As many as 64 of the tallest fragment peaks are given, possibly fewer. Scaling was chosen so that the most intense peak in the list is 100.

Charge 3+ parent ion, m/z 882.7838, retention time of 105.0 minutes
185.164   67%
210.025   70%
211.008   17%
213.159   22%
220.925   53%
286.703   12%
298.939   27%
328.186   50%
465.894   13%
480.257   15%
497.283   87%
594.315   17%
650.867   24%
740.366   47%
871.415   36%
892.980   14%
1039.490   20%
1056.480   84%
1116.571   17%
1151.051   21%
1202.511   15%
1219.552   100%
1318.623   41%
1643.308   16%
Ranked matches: {"VIDLKGDSKC[Carbamidomethyl]VLVYGQMNEPPGAR": "90%"}
Mods: carbamidomethylation on C10 | Chemical formula: C114H188N32O36S2 | Precursor error: -0.4 ppm | Bond coverage: 10 of 23 | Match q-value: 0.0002 | Measured neutral mass: 2645.330 Da | Residues whose order the peaks leave open: V1-I2, L4-K5, G6-C10, V11-L12, G15-Q16, N18-E19, P20-R24
Peak labels: 185.164 a2; 213.159 b2; 328.186 b3; 480.257 y5-NH3; 497.283 y5; 740.366 y7; 871.415 y8; 1039.490 y19++; 1056.480 y10; 1116.571 b10; 1202.511 y11-NH3; 1219.552 y11; 1318.623 y12

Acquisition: The study's record names Leishmania tarentolae and Trypanosoma cruzi cruzi. Digestion enzyme: trypsin. Instrument for these spectra: Q Exactive.